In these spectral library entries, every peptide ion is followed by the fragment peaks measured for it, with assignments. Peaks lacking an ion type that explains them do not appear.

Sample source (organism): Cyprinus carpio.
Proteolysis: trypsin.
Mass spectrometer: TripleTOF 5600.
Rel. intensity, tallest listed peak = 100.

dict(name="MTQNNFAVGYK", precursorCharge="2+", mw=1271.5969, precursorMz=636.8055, m_z=np.array([104.053,205.103,233.097,343.145,367.201,466.268,537.307,571.283,684.370,798.416,912.468,1023.494,1040.509,1124.547,1141.566]), y=np.array([19.6,27.3,15.3,15.4,100.0,43.5,73.6,23.0,39.5,39.5,92.9,51.6,78.9,15.6,44.7]), annotation=["imm. M","a2","b2","b3-H2O","y3","y4","y5","y10++","y6","y7","y8","y9-NH3","y9","y10-NH3","y10"])
Confidence: 99%